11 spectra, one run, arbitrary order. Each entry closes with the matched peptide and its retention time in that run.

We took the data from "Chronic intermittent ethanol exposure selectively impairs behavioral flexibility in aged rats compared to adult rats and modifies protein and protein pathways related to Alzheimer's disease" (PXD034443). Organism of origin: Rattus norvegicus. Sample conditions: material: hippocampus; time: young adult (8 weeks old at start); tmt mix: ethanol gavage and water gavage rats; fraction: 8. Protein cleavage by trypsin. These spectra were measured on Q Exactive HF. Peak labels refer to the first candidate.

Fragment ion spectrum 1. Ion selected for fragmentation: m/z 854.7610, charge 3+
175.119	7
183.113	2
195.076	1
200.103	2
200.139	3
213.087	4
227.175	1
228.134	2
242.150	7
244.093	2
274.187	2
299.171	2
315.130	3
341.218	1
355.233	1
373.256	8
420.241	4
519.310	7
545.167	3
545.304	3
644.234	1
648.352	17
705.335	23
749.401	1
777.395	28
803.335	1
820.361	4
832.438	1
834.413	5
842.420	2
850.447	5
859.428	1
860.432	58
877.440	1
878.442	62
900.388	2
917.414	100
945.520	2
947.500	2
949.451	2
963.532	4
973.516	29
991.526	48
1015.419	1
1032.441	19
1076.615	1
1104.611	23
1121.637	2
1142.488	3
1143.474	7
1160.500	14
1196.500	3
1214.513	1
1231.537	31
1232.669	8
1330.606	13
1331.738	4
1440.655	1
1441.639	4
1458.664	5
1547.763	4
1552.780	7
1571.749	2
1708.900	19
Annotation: [(175.119, "y1"), (274.187, "y2"), (373.256, "y3"), (545.304, "y5"), (705.335, "y6"), (820.361, "y7"), (917.414, "y8"), (1032.441, "y9"), (1160.500, "y10"), (1231.537, "y11"), (1330.606, "y12"), (1458.664, "y13"), (1571.749, "y14"), (420.241, "b1"), (519.310, "b2"), (648.352, "b3"), (777.395, "b4"), (878.442, "b5"), (991.526, "b6"), (1104.611, "b7"), (1232.669, "b8"), (1331.738, "b9"), (803.335, "y7-NH3"), (900.388, "y8-NH3"), (1015.419, "y9-NH3"), (1142.488, "y10-H2O"), (1143.474, "y10-NH3"), (1214.513, "y11-NH3"), (1440.655, "y13-H2O"), (1441.639, "y13-NH3"), (834.413, "y15-NH3^2+"), (949.451, "y17-NH3^2+"), (860.432, "b5-H2O"), (973.516, "b6-H2O"), (749.401, "a4"), (850.447, "a5"), (963.532, "a6"), (1076.615, "a7"), (200.103, "AQ internal"), (200.139, "QV-CO internal"), (213.087, "DP internal"), (227.175, "LL internal"), (228.134, "QV internal"), (242.150, "LQ internal"), (244.093, "QD internal"), (299.171, "QVA internal"), (315.130, "AQD internal"), (341.218, "LQV internal"), (355.233, "LLQ internal"), (545.167, "PDC[Carbamidomethyl]GD internal"), (644.234, "PDC[Carbamidomethyl]GDV internal")]
Best hit: [TMTpro]-DVEETLLQVAQDPDC[Carbamidomethyl]GDVVR
ID confidence: 0.99
Elution time: 98.2 minutes

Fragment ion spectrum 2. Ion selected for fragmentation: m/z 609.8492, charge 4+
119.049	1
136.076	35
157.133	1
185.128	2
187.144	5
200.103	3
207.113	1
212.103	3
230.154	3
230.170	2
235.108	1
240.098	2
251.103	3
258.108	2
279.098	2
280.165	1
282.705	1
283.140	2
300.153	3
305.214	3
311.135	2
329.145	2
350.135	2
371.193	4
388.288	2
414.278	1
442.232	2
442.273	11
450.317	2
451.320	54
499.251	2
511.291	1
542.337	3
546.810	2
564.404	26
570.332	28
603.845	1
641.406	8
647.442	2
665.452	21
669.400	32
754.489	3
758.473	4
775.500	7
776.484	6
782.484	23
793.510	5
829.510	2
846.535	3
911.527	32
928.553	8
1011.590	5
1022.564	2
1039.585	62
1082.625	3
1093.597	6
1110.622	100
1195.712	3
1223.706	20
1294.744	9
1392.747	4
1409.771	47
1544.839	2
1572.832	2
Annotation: [(451.320, "y1"), (564.404, "y2"), (282.705, "y2^2+"), (665.452, "y3"), (793.510, "y4"), (442.273, "b1"), (570.332, "b2"), (669.400, "b3"), (782.484, "b4"), (911.527, "b5"), (1039.585, "b6"), (1110.622, "b7"), (1223.706, "b8"), (1294.744, "b9"), (1409.771, "b10"), (1572.832, "b11"), (647.442, "y3-H2O"), (775.500, "y4-H2O"), (776.484, "y4-NH3"), (846.535, "y5-H2O"), (1022.564, "b6-NH3"), (511.291, "b6-H2O^2+"), (1093.597, "b7-NH3"), (546.810, "b7-H2O^2+"), (603.845, "b8-NH3^2+"), (1392.747, "b10-NH3"), (414.278, "a1"), (542.337, "a2"), (641.406, "a3"), (754.489, "a4"), (1011.590, "a6"), (1082.625, "a7"), (1195.712, "a8"), (1544.839, "a11"), (157.133, "AL-CO internal"), (185.128, "AL internal"), (200.103, "QA internal"), (207.113, "YA-CO internal"), (235.108, "YA internal"), (240.098, "EQ-H2O internal"), (251.103, "DY-CO internal"), (258.108, "EQ internal"), (279.098, "DY internal"), (300.153, "LAD internal"), (311.135, "EQA-H2O internal"), (329.145, "EQA internal"), (350.135, "ADY internal"), (371.193, "LEQ internal"), (442.232, "LEQA internal"), (136.076, "Y immonium"), (305.214, "intact tag")]
Best hit: [TMTpro]-HQVLEQALADYAQTIK[TMTpro]
ID confidence: 0.99
Elution time: 90.9 minutes

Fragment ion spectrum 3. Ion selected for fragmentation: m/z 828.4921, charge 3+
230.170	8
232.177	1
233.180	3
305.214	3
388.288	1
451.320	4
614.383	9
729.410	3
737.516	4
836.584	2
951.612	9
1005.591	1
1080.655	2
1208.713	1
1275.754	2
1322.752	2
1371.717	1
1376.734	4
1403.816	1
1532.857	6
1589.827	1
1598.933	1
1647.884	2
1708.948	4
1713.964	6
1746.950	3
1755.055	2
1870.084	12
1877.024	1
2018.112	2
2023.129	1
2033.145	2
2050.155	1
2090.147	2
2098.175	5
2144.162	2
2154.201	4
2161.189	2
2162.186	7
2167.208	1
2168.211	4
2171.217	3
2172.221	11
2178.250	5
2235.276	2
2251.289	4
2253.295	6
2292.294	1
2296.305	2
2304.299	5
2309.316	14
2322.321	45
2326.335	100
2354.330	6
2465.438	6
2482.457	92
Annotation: [(451.320, "y1"), (614.383, "y2"), (729.410, "y3"), (1275.754, "y5"), (1403.816, "y6"), (1532.857, "y7"), (1647.884, "y8"), (1746.950, "y9"), (737.516, "b1"), (836.584, "b2"), (951.612, "b3"), (1080.655, "b4"), (1208.713, "b5"), (1322.752, "b6"), (1755.055, "b7"), (1870.084, "b8"), (2033.145, "b9"), (305.214, "intact tag")]
Best hit: [TMTpro]-K[TMTpro]VDEQNK[TMTpro]DYK[TMTpro]
ID confidence: 0.99
Elution time: 41.8 minutes

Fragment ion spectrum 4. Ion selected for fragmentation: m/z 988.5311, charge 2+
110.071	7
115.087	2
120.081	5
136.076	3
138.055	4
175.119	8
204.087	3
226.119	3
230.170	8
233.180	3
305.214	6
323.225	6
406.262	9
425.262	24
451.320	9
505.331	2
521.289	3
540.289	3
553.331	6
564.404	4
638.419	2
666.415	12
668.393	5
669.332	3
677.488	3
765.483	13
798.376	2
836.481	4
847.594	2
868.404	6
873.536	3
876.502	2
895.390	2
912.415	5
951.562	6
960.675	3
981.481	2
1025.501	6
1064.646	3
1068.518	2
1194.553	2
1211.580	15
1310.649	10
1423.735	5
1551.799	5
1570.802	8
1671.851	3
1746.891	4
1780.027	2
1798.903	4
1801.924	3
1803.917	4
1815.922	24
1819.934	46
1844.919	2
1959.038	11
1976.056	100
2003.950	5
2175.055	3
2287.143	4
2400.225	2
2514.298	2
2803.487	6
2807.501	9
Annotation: [(175.119, "y1"), (425.262, "y3"), (540.289, "y4"), (669.332, "y5"), (798.376, "y6"), (912.415, "y7"), (1025.501, "y8"), (1211.580, "y9"), (1310.649, "y10"), (1423.735, "y11"), (1570.802, "y12"), (406.262, "b1"), (553.331, "b2"), (666.415, "b3"), (765.483, "b4"), (951.562, "b5"), (1064.646, "b6"), (1551.799, "b10"), (895.390, "y7-NH3"), (1194.553, "y9-NH3"), (638.419, "a3"), (1976.056, "parent"), (110.071, "H immonium"), (120.081, "F immonium"), (305.214, "intact tag")]
Best hit: [TMTpro]-TFLVWINEEDHLR
ID confidence: 0.99
Elution time: 95.2 minutes

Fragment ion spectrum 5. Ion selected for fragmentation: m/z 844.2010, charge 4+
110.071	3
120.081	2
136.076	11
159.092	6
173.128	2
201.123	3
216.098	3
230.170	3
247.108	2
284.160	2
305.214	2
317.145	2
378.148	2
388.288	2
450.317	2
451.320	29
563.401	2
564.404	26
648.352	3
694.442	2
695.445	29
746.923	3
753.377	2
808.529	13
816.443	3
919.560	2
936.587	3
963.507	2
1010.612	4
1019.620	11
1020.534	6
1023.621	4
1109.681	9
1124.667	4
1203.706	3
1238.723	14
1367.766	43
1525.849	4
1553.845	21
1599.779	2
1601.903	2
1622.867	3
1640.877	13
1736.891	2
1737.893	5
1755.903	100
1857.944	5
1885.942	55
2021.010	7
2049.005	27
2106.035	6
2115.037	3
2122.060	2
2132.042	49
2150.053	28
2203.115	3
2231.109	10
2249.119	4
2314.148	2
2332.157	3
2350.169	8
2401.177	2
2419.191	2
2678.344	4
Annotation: [(451.320, "y1"), (564.404, "y2"), (695.445, "y3"), (808.529, "y4"), (936.587, "y5"), (1023.621, "y6"), (1124.667, "y7"), (1010.612, "b4"), (1109.681, "b5"), (1238.723, "b6"), (1367.766, "b7"), (1553.845, "b8"), (1640.877, "b9"), (1755.903, "b10"), (919.560, "y5-NH3"), (1622.867, "b9-H2O"), (1737.893, "b10-H2O"), (1525.849, "a8"), (173.128, "TV-CO internal"), (201.123, "TV internal"), (216.098, "SQ internal"), (317.145, "TSQ internal"), (136.076, "Y immonium"), (159.092, "W immonium"), (305.214, "intact tag")]
Best hit: [TMTpro]-GK[TMTpro]SEVEEWSDMYTVTSQLMLK[TMTpro]
ID confidence: 0.99
Likely also present: [TMTpro]-EDVPAFGPPLPSPPVFQK[TMTpro] [z=3] - b3 648.352, b5 816.443, b6 963.507, y6 1019.620, b7 1020.534, y8 1203.706
Elution time: 102.0 minutes

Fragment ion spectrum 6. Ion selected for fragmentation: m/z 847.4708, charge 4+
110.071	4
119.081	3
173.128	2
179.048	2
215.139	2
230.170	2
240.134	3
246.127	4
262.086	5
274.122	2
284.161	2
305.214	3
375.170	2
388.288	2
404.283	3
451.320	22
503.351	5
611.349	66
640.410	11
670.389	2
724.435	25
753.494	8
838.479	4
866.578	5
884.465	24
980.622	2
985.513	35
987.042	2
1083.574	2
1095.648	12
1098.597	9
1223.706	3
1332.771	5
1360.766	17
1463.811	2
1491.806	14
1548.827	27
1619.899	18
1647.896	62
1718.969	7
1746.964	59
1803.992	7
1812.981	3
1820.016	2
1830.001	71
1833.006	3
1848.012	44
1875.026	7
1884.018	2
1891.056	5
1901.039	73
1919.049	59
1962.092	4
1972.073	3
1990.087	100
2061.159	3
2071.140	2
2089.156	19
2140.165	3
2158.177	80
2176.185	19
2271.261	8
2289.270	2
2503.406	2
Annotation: [(451.320, "y1"), (611.349, "y2"), (724.435, "y3"), (884.465, "y4"), (985.513, "y5"), (1098.597, "y6"), (404.283, "b1"), (503.351, "b2"), (640.410, "b3"), (753.494, "b4"), (866.578, "b5"), (980.622, "b6"), (1095.648, "b7"), (1223.706, "b8"), (1360.766, "b9"), (1491.806, "b10"), (1548.827, "b11"), (1647.896, "b12"), (1746.964, "b13"), (1848.012, "b14"), (1919.049, "b15"), (1990.087, "b16"), (2089.156, "b17"), (2176.185, "b18"), (2289.270, "b19"), (2503.406, "b21"), (1830.001, "b14-H2O"), (1901.039, "b15-H2O"), (1972.073, "b16-H2O"), (987.042, "b16-NH3^2+"), (2071.140, "b17-H2O"), (2158.177, "b18-H2O"), (2271.261, "b19-H2O"), (1332.771, "a9"), (1463.811, "a10"), (1619.899, "a12"), (1718.969, "a13"), (1820.016, "a14"), (1891.056, "a15"), (1962.092, "a16"), (2061.159, "a17"), (215.139, "IT internal"), (246.127, "C[Carbamidomethyl]L-CO internal"), (262.086, "TC[Carbamidomethyl] internal"), (274.122, "C[Carbamidomethyl]L internal"), (375.170, "ITC[Carbamidomethyl] internal"), (110.071, "H immonium"), (305.214, "intact tag")]
Best hit: [TMTpro]-VVHLLNDQHMGVVTAAVSLITC[Carbamidomethyl]LC[Carbamidomethyl]K[TMTpro]
ID confidence: 0.99
Elution time: 104.5 minutes

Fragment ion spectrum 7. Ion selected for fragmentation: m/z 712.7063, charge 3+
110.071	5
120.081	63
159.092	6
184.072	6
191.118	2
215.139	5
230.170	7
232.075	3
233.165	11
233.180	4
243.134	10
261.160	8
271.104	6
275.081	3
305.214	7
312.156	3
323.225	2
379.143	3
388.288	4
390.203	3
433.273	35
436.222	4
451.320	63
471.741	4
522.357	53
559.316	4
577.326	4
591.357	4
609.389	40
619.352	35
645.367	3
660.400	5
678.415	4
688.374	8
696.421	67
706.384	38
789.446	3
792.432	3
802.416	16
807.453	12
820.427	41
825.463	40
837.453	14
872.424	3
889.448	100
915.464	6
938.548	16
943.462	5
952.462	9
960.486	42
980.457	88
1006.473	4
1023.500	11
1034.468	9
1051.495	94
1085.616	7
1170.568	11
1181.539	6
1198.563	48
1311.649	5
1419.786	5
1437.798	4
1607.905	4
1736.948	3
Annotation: [(451.320, "y1"), (522.357, "y2"), (609.389, "y3"), (696.421, "y4"), (825.463, "y5"), (938.548, "y6"), (1085.616, "y7"), (433.273, "b1"), (619.352, "b2"), (706.384, "b3"), (820.427, "b4"), (980.457, "b5"), (1051.495, "b6"), (1198.563, "b7"), (1311.649, "b8"), (678.415, "y4-H2O"), (807.453, "y5-H2O"), (688.374, "b3-H2O"), (802.416, "b4-H2O"), (1034.468, "b6-NH3"), (1181.539, "b7-NH3"), (591.357, "a2"), (792.432, "a4"), (952.462, "a5"), (1023.500, "a6"), (1170.568, "a7"), (215.139, "LE-CO internal"), (232.075, "C[Carbamidomethyl]A internal"), (233.165, "FL-CO internal"), (243.134, "LE internal"), (261.160, "FL internal"), (275.081, "NC[Carbamidomethyl] internal"), (379.143, "C[Carbamidomethyl]AF internal"), (390.203, "FLE internal"), (120.081, "F immonium"), (159.092, "W immonium"), (305.214, "intact tag")]
Best hit: [TMTpro]-QWSNC[Carbamidomethyl]AFLESSAK[TMTpro]
ID confidence: 0.99
Elution time: 80.1 minutes

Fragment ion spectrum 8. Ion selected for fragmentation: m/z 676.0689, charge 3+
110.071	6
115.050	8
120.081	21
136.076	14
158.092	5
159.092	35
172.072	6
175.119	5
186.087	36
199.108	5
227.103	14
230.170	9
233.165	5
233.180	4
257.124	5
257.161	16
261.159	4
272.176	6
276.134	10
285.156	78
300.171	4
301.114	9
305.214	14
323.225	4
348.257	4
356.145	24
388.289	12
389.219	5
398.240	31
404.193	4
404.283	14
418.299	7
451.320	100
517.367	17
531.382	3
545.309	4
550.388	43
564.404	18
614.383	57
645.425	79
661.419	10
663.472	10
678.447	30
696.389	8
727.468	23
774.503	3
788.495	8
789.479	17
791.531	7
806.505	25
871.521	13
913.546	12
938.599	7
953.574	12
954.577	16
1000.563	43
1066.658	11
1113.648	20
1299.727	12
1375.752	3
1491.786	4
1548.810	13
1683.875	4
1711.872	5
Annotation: [(451.320, "y1"), (614.383, "y2"), (727.468, "y3"), (913.546, "y4"), (404.283, "b1"), (517.367, "b2"), (645.425, "b3"), (871.521, "b5"), (1000.563, "b6"), (1113.648, "b7"), (1299.727, "b8"), (199.108, "PE-CO internal"), (227.103, "PE internal"), (272.176, "IW-CO internal"), (300.171, "IW internal"), (356.145, "PEE internal"), (136.076, "Y immonium"), (159.092, "W immonium"), (305.214, "intact tag")]
Best hit: [TMTpro]-VIQPEEIWLYK[TMTpro]
ID confidence: 0.99
Elution time: 100.3 minutes

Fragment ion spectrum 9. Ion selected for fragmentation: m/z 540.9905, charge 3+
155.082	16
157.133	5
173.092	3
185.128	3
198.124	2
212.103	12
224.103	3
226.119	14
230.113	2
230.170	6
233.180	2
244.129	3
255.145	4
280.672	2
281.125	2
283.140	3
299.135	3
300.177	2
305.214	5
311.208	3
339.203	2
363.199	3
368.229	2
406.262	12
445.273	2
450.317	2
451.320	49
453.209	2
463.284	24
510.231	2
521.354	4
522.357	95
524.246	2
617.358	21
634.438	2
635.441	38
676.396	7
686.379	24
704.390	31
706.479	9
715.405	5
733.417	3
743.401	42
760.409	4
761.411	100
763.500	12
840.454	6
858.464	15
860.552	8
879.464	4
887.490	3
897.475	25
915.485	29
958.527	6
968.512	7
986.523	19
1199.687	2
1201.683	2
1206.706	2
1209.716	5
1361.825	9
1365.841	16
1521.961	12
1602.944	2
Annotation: [(451.320, "y1"), (522.357, "y2"), (635.441, "y3"), (706.479, "y4"), (763.500, "y5"), (860.552, "y6"), (406.262, "b1"), (463.284, "b2"), (617.358, "b4"), (704.390, "b5"), (761.411, "b6"), (858.464, "b7"), (915.485, "b8"), (986.523, "b9"), (445.273, "b2-H2O"), (686.379, "b5-H2O"), (743.401, "b6-H2O"), (840.454, "b7-H2O"), (897.475, "b8-H2O"), (968.512, "b9-H2O"), (676.396, "a5"), (733.417, "a6"), (887.490, "a8"), (958.527, "a9"), (155.082, "GP internal"), (157.133, "AL-CO internal"), (185.128, "AL internal"), (212.103, "GPG internal"), (226.119, "PGA internal"), (283.140, "GPGA internal"), (299.135, "GPGS internal"), (339.203, "PGAL internal"), (453.209, "PGSGPG internal"), (305.214, "intact tag")]
Best hit: [TMTpro]-TGPGSGPGALAK[TMTpro]
ID confidence: 0.99
Elution time: 53.6 minutes

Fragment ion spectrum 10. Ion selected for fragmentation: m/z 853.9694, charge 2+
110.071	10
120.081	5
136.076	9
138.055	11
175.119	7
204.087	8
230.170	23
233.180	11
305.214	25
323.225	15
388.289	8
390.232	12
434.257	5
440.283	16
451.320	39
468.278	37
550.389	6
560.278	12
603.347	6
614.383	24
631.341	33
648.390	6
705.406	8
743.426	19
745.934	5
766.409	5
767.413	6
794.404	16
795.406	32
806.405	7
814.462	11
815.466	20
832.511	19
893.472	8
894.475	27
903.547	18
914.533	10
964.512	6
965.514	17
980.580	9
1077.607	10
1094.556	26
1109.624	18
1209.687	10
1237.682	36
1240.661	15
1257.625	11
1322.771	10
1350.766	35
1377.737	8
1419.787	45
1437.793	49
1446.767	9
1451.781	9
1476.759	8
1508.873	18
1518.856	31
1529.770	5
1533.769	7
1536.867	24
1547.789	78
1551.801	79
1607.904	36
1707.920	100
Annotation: [(451.320, "y1"), (614.383, "y2"), (743.426, "y3"), (814.462, "y4"), (468.278, "b1"), (631.341, "b2"), (794.404, "b3"), (893.472, "b4"), (964.512, "b5"), (440.283, "a1"), (603.347, "a2"), (766.409, "a3"), (136.076, "Y immonium"), (305.214, "intact tag")]
Best hit: [TMTpro]-YYYVAEYK[TMTpro]
ID confidence: 0.99
Elution time: 76.5 minutes

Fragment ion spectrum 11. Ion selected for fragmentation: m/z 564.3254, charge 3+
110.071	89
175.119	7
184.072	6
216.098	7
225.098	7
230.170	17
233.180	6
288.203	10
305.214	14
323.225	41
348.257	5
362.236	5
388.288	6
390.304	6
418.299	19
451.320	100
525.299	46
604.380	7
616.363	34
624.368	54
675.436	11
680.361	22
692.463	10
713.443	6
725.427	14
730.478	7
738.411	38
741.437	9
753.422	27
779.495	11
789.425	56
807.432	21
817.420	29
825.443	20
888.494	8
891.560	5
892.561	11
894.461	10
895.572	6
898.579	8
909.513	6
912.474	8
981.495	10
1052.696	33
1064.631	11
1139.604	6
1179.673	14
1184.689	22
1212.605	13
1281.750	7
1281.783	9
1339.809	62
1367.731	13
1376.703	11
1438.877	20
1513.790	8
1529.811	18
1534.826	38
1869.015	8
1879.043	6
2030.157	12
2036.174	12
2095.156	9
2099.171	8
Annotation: [(451.320, "y1"), (692.463, "y3"), (779.495, "y4"), (362.236, "b1"), (525.299, "b2"), (624.368, "b3"), (738.411, "b4"), (825.443, "b5"), (912.474, "b6"), (675.436, "y3-NH3"), (807.432, "b5-H2O"), (894.461, "b6-H2O"), (981.495, "b7-H2O"), (305.214, "intact tag")]
Best hit: [TMTpro]-GYVNSSSQIK[TMTpro]
ID confidence: 0.99
Elution time: 52.0 minutes